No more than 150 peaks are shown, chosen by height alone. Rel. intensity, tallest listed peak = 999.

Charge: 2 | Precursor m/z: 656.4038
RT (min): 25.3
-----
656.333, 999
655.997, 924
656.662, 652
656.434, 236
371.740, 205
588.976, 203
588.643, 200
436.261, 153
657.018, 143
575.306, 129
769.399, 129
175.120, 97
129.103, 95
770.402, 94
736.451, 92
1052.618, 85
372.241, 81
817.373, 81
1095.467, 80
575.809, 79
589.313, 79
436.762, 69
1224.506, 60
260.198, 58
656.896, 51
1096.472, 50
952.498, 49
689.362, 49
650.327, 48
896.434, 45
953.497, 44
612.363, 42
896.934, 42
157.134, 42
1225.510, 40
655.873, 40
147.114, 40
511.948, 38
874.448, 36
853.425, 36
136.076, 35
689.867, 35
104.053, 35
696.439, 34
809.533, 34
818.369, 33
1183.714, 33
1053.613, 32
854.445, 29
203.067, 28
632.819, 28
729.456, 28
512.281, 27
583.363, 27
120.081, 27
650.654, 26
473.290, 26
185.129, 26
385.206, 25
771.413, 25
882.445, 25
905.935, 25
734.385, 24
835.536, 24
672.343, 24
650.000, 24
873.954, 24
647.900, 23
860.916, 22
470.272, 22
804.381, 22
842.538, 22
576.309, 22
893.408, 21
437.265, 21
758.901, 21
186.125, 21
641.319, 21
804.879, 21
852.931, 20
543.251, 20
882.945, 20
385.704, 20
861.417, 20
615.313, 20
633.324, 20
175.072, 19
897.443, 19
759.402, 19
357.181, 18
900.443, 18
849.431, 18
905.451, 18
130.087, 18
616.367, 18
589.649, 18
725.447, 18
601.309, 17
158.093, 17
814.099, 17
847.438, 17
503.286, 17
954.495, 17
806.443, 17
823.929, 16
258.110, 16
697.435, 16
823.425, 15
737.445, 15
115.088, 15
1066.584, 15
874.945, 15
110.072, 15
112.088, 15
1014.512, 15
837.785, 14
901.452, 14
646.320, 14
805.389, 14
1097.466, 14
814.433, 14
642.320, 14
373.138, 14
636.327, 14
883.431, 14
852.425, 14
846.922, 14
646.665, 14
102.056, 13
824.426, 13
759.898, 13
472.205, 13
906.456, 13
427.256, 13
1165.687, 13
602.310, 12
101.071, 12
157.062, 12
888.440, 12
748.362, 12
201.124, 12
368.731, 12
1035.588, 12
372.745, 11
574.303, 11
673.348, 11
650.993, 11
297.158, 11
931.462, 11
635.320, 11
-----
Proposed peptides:
1. KGNGLILIQDIK (probable, 90%)
Share of listed intensity explained: 8% | Cleavages seen: 8 of 11 | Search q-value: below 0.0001 | From protein: ABC transporter (DEACI_0418, A0A8S0WED2) | Position in protein: 353-364
Marked peaks: imm(Q) at 101.07 | y1-H2O at 129.10 | y1-NH3 at 130.09 | y1 at 147.11 | b2 at 186.13 | y2 at 260.20 | b5 at 470.27 | y4 at 503.29 | b6 at 583.36 | y5 at 616.37 | parent-NH3²⁺ at 647.90 | b7 at 696.44 | y6 at 729.46 | b8 at 809.53 | y7 at 842.54 | b10-NH3 at 1035.59 | b10 at 1052.62 | b10 isotope at 1053.61 | b11 at 1165.69 | y11 at 1183.71
Probably co-isolated: AFPEHSLAVIMPAQSNPR (3+, m/z 655.68): y1 at 175.12 | y5 at 601.31 | y6 at 672.34 | y7 at 769.40 | b8 at 853.43 | y8 at 900.44 | b9 at 952.50

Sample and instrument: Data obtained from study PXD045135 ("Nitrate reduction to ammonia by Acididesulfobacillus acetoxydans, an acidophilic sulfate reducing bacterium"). The specimen is from Acididesulfobacillus acetoxydans. Conditions of this sample: strain: DSM 29876; material: cells; medium: anoxic basal medium with glycerol and yeast extract; time: mid-exponential phase; treatment: nitrate as electron acceptor (20 mM nitrate). Digested with trypsin. The instrument in this experiment was Orbitrap Exploris 480; ions were fragmented by HCD.